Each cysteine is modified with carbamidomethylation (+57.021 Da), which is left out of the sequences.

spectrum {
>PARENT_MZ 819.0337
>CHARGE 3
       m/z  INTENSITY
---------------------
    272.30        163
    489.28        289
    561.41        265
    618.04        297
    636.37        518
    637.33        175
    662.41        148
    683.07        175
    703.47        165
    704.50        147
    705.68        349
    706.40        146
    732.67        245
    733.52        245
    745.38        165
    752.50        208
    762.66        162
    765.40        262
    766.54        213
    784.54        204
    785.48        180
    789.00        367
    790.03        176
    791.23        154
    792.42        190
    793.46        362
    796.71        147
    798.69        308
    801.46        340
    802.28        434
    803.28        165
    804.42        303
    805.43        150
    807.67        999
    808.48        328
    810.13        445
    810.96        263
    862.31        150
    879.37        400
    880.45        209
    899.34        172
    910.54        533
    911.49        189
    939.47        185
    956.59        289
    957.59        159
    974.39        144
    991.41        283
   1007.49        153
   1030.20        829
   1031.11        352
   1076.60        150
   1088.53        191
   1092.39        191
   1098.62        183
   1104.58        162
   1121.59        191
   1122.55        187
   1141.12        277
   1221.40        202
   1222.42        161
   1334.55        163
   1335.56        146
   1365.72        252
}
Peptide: LEEQMNDMTELNQNEFSNLR
Reliability: confident
PTMs: none
Theoretical neutral mass: 2454.0791 Da
Precursor mass error: +0.1 ppm
Explained intensity: 35%
Cleavages seen: 12 of 19
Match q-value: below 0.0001
Precursor neutral mass: 2454.079 Da
Residues the ladder does not order: L1-N6, S17-L19
Assignments: 489.28 [y4], 636.37 [y5], 765.40 [y6], 879.37 [y7], 1007.49 [y8], 1121.59 [y9], 561.41 [y9²⁺], 618.04 [y10²⁺], 798.69 [y13²⁺], 745.38 [b6], 991.41 [b8], 1092.39 [b9], 1221.40 [b10], 1334.55 [b11], 789.00 [b13²⁺], 910.54 [b15²⁺], 1141.12 [b19²⁺], 974.39 [b8-NH3], 637.33 [y5 M+1], 880.45 [y7 M+1], 1222.42 [b10 M+1], 1335.56 [b11 M+1]

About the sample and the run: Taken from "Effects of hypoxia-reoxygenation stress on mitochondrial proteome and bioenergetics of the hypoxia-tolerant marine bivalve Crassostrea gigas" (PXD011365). Species: Magallana gigas. Conditions of this sample: material: gill mitochondria; extract: phosphoprotein-enriched mitochondrial proteins. Peptides were generated by digestion with trypsin. Expect fragment mass errors of up to 0.5 m/z.